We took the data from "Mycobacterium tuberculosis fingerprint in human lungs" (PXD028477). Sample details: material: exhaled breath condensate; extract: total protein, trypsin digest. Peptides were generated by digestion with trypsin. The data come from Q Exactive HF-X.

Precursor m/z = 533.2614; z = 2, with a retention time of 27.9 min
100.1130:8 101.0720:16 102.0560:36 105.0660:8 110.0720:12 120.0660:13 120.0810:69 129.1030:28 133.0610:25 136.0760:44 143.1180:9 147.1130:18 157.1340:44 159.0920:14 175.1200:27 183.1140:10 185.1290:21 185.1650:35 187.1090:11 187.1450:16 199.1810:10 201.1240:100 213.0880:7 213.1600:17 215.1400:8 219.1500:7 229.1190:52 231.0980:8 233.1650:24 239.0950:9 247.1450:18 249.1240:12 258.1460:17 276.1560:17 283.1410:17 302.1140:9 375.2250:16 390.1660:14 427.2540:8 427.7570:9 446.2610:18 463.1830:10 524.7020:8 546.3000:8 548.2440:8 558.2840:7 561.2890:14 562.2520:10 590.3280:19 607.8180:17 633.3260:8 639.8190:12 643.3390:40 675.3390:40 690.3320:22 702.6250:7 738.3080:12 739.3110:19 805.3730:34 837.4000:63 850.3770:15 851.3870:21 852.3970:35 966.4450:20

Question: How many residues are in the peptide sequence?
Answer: 9 residues long.

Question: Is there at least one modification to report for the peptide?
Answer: No, none to report.

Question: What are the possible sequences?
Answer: VEFEDAVEK (high, 99%)

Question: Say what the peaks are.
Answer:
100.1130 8 none
101.0720 16 none
102.0560 36 imm. E
105.0660 8 none
110.0720 12 none
120.0660 13 none
120.0810 69 imm. F
129.1030 28 y1-H2O
133.0610 25 none
136.0760 44 none
143.1180 9 none
147.1130 18 y1
157.1340 44 none
159.0920 14 none
175.1200 27 none
183.1140 10 none
185.1290 21 none
185.1650 35 none
187.1090 11 none
187.1450 16 none
199.1810 10 none
201.1240 100 a2
213.0880 7 none
213.1600 17 none
215.1400 8 none
219.1500 7 none
229.1190 52 b2
231.0980 8 none
233.1650 24 none
239.0950 9 none
247.1450 18 none
249.1240 12 none
258.1460 17 y2-H2O
276.1560 17 y2
283.1410 17 none
302.1140 9 none
375.2250 16 y3
390.1660 14 none
427.2540 8 none
427.7570 9 none
446.2610 18 y4
463.1830 10 int(FEDA)
524.7020 8 none
546.3000 8 none
548.2440 8 none
558.2840 7 none
561.2890 14 y5
562.2520 10 none
590.3280 19 none
607.8180 17 none
633.3260 8 none
639.8190 12 none
643.3390 40 none
675.3390 40 none
690.3320 22 y6
702.6250 7 none
738.3080 12 none
739.3110 19 none
805.3730 34 none
837.4000 63 y7
850.3770 15 none
851.3870 21 none
852.3970 35 none
966.4450 20 y8

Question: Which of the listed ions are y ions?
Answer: y1, y2, y3, y4, y5, y6, y7 and y8.

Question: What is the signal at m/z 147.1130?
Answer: You are looking at y1 at m/z 147.1130, which corresponds to the last residue (K), charge 1+.

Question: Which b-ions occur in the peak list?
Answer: b2.

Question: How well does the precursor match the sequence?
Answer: Expected m/z 533.2586; deviation +5.3 ppm.